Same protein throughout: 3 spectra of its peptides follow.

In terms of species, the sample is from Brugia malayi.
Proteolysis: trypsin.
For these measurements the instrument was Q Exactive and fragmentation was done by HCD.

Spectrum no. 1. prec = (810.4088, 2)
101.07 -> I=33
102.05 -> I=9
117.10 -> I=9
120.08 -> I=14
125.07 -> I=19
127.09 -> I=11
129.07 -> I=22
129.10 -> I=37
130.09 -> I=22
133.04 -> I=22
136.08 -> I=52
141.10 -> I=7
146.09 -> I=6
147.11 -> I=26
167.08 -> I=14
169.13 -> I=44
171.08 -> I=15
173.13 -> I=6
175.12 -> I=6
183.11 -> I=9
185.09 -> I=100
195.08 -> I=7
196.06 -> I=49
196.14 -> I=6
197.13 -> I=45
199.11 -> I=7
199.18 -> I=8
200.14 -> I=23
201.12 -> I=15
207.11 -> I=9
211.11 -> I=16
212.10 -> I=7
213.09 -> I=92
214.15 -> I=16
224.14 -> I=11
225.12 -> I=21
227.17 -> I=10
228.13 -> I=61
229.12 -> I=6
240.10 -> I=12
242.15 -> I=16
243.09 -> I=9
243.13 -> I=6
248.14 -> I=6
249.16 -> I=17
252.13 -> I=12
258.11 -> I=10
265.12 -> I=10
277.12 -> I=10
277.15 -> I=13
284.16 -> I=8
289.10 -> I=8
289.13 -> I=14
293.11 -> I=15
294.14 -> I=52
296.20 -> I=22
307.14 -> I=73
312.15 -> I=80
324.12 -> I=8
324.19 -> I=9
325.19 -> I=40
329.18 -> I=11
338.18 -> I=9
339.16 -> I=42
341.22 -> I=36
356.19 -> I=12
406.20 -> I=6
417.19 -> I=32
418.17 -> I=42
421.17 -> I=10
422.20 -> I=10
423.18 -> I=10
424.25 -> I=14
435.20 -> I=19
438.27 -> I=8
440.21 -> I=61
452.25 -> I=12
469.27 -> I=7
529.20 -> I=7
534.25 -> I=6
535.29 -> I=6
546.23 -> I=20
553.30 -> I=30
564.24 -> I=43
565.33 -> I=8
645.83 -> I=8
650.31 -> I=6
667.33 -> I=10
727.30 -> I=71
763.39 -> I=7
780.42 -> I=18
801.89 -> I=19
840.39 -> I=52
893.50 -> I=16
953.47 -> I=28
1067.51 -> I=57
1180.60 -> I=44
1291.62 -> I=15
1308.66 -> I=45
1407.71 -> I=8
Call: DPVQLNLLYEQC[Carbamidomethyl]K [99%]
Fragment annotation: 147.11 y1; 307.14 y2; 435.20 y3; 564.24 y4; 727.30 y5; 840.39 y6; 953.47 y7; 1067.51 y8; 1180.60 y9; 1308.66 y10; 1407.71 y11; 213.09 b2; 312.15 b3; 440.21 b4; 553.30 b5; 667.33 b6; 780.42 b7; 893.50 b8; 129.10 y1-18; 130.09 y1-17; 289.13 y2-18; 417.19 y3-18; 418.17 y3-17; 546.23 y4-18; 1291.62 y10-17; 645.83 y10-18^2; 195.08 b2-18; 294.14 b3-18; 422.20 b4-18; 423.18 b4-17; 535.29 b5-18; 650.31 b6-17; 763.39 b7-17; 185.09 a2; 284.16 a3; 801.89 precursor-17^2; 169.13 int(PV-28); 197.13 int(PV); 199.18 int(LL-28); 200.14 int(VQ-28); 214.15 int(QL-28); 227.17 int(LL); 228.13 int(VQ); 240.10 int(EQ-18); 242.15 int(QL); 249.16 int(LY-28); 258.11 int(EQ); 265.12 int(YE-28); 277.15 int(LY); 289.10 int(QC[Carbamidomethyl]); 293.11 int(YE); 325.19 int(PVQ); 341.22 int(VQL); 356.19 int(QLN); 406.20 int(LYE); 421.17 int(YEQ); 438.27 int(PVQL); 469.27 int(QLNL); 534.25 int(LYEQ); 101.07 imm. Q; 102.05 imm. E; 133.04 imm. C(cam); 136.08 imm. Y

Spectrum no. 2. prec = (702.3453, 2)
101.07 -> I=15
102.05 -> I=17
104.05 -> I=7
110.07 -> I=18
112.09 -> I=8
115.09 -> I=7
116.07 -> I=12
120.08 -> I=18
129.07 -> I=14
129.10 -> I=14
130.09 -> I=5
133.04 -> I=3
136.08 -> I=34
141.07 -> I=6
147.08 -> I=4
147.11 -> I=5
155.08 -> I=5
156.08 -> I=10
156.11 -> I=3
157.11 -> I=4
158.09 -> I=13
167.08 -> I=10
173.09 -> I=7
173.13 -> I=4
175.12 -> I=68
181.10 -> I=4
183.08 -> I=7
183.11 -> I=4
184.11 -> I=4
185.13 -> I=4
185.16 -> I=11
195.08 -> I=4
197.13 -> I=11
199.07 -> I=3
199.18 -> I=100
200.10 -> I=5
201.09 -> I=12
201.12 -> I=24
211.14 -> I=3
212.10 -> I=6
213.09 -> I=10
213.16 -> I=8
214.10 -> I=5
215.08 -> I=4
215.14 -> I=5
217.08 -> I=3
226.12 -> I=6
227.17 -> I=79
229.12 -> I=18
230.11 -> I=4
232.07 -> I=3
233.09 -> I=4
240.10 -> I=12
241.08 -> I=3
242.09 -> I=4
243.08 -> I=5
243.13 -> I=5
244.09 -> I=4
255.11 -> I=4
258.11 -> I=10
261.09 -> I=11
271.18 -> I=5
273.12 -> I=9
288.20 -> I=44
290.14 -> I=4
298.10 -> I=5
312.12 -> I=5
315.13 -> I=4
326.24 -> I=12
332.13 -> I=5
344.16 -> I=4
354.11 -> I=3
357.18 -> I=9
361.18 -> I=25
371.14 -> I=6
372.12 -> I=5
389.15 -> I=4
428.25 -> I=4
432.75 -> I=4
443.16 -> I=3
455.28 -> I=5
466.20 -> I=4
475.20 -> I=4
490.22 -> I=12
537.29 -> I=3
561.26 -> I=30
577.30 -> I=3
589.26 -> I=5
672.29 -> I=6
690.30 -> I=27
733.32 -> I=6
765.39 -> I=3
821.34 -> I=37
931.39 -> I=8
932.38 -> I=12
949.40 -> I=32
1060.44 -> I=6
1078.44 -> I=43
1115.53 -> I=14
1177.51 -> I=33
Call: LLVEQMEAEADR [99%]
Fragment annotation: 175.12 y1; 290.14 y2; 361.18 y3; 490.22 y4; 561.26 y5; 690.30 y6; 821.34 y7; 949.40 y8; 475.20 y8^2; 1078.44 y9; 1177.51 y10; 589.26 y10^2; 227.17 b2; 326.24 b3; 455.28 b4; 157.11 y1-18; 158.09 y1-17; 273.12 y2-17; 344.16 y3-17; 672.29 y6-18; 931.39 y8-18; 932.38 y8-17; 466.20 y8-18^2; 1060.44 y9-18; 199.18 a2; 173.09 int(EA-28); 183.08 int(EA-18); 185.16 int(LV-28); 201.09 int(EA); 201.12 int(VE-28); 213.16 int(LV); 229.12 int(VE); 230.11 int(EQ-28); 233.09 int(ME-28); 240.10 int(EQ-18); 243.08 int(ME-18); 258.11 int(EQ); 261.09 int(ME); 332.13 int(MEA); 357.18 int(VEQ); 371.14 int(EQM-18); 389.15 int(EQM); 101.07 imm. Q; 102.05 imm. E; 104.05 imm. M; 112.09 imm. R-17

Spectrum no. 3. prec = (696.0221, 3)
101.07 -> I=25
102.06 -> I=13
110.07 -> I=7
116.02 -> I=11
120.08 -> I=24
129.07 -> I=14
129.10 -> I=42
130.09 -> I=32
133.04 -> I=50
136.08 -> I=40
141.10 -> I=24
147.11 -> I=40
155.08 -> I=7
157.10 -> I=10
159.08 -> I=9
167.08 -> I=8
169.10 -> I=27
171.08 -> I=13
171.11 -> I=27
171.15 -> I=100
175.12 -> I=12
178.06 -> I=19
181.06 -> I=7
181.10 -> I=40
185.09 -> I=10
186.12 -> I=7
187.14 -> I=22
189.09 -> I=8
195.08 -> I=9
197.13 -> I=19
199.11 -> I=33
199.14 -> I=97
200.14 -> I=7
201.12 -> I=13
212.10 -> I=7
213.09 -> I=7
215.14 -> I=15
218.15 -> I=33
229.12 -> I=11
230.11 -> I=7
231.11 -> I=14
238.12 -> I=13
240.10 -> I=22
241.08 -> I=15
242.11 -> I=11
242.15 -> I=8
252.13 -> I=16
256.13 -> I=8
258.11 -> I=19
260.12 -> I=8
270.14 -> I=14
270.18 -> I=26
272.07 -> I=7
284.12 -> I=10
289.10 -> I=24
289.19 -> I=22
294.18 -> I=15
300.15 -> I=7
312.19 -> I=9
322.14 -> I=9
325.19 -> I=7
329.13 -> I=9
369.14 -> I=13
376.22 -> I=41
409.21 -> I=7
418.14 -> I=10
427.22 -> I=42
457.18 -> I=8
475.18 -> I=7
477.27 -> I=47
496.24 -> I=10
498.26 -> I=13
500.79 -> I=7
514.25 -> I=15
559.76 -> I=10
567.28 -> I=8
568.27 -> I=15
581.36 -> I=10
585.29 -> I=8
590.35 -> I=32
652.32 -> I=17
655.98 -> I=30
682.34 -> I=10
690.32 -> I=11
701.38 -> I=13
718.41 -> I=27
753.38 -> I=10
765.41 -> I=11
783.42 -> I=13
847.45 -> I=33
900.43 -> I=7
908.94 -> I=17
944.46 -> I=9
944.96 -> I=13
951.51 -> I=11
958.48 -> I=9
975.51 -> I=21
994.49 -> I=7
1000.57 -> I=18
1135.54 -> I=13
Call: VVAPTIDSPAC[Carbamidomethyl]QEQLTSAAK [99%]
Fragment annotation: 147.11 y1; 218.15 y2; 289.19 y3; 376.22 y4; 477.27 y5; 590.35 y6; 718.41 y7; 847.45 y8; 975.51 y9; 1135.54 y10; 568.27 y10^2; 652.32 y12^2; 908.94 y17^2; 944.46 y18^2; 199.14 b2; 270.18 b3; 581.36 b6; 783.42 b8; 951.51 b10; 129.10 y1-18; 130.09 y1-17; 200.14 y2-18; 201.12 y2-17; 701.38 y7-17; 958.48 y9-17; 559.76 y10-17^2; 900.43 y17-17^2; 765.41 b8-18; 171.15 a2; 212.10 int(SAA-18); 230.11 int(SAA); 238.12 int(SPA-18); 242.11 int(TSA-18); 252.13 int(APT-18); 256.13 int(SPA); 260.12 int(TSA); 270.14 int(APT); 294.18 int(PTI-18); 312.19 int(PTI); 329.13 int(PAC[Carbamidomethyl]); 418.14 int(C[Carbamidomethyl]QE); 427.22 int(PTID); 457.18 int(PAC[Carbamidomethyl]Q); 514.25 int(PTIDS); 101.07 imm. Q; 102.06 imm. E; 133.04 imm. C(cam); 944.96 y18^2 M+1

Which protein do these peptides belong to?
BMA-TLN-1, isoform a (bma-tln-1, A0A0J9Y905).